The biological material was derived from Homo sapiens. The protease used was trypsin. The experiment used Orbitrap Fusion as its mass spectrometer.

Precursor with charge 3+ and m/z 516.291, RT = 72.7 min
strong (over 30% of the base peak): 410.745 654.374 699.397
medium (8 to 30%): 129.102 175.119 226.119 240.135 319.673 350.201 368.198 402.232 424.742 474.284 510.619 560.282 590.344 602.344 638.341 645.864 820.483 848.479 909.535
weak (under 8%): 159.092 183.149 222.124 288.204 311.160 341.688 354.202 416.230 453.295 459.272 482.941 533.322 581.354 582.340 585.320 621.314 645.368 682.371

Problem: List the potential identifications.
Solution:
1. [-17.0265]-QKQNRPIPQWIR: 99%

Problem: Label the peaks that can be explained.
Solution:
- 175.119: y1
- 288.204: y2
- 474.284: y3
- 602.344: y4
- 699.397: y5
- 350.201: y5 2+
- 909.535: y7
- 533.322: y8 2+
- 590.344: y9 2+
- 654.374: y10 2+
- 240.135: b2
- 368.198: b3
- 638.341: b5
- 319.673: b5 2+
- 848.479: b7
- 424.742: b7 2+
- 585.320: y4-NH3
- 682.371: y5-NH3
- 341.688: y5-NH3 2+
- 645.864: y10-NH3 2+
- 222.124: b2-H2O
- 621.314: b5-NH3
- 311.160: b5-NH3 2+
- 416.230: b7-NH3 2+
- 820.483: a7
- 510.619: parent-NH3 3+
- 226.119: int. PQ
- 159.092: imm. W

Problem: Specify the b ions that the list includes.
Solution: b2, b3, b5 and b7.